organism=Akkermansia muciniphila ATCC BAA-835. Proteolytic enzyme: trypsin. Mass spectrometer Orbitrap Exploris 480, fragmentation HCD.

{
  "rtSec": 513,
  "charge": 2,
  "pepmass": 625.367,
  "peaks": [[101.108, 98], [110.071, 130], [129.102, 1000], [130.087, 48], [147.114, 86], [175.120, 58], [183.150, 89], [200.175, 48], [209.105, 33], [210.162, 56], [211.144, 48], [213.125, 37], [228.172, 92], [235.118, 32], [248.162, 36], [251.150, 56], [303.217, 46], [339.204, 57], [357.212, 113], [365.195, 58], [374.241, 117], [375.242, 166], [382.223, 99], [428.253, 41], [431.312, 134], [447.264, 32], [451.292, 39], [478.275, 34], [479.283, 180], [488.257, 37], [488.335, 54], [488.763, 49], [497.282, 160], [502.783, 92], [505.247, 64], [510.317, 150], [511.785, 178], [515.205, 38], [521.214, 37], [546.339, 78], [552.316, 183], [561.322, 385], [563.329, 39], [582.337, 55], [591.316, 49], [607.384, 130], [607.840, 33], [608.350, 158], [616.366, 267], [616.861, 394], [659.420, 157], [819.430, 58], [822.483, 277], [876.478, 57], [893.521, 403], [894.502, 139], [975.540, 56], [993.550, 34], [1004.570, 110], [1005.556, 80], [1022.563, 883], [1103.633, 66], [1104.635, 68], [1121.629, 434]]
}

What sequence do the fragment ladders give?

Precursor (2+) at m/z 625.367: neutral mass 1248.719 Da.

y series read C-terminus first; origin at water plus a proton (19.018):
y1 147.114: +128.096 = K
y3 431.312: +284.198 = possibly K + R
y4 546.339: +115.027 = D
y5 659.420: +113.081 = L/I
y6 822.483: +163.063 = Y
y7 893.521: +71.038 = A
y8 1022.563: +129.042 = E
y9 1121.629: +99.066 = V
Taking the last y ion from MH+ leaves 128.10 = K

Reading the b ions from the N-terminus, with a proton (1.007) as the start:
b2 228.172: +227.165 = possibly K + V
b3 357.212: +129.040 = E
b4 428.253: +71.041 = A
b5 591.316: +163.063 = Y
b7 819.430: +228.114 = possibly D + L/I, or E + V
b8 975.540: +156.110 = R
b9 1103.633: +128.093 = K
How far from the last b ion to MH+ minus water? 128.08 = K

We match the spectrum to KVEAYLDRKK, calculated mass 1248.719 Da. These steps cannot tell L from I.

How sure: high
Annotated peaks:
a1: 101.108
y1-18: 129.102
y1-17: 130.087
y1: 147.114
a2: 200.175
b2-18: 210.162
b2-17: 211.144
b2: 228.172
b3-18: 339.204
b3: 357.212
b4: 428.253
y3: 431.312
y7^2: 447.264
b8^2: 488.257
y8-18^2: 502.783
y8^2: 511.785
y4: 546.339
b9^2: 552.316
y9^2: 561.322
b5: 591.316
precursor-18^2: 616.366
precursor-17^2: 616.861
y5: 659.420
b7: 819.430
y6: 822.483
y7-17: 876.478
y7: 893.521
b8: 975.540
y8-18: 1004.570
y8-17: 1005.556
y8: 1022.563
b9: 1103.633
b9+i: 1104.635
y9: 1121.629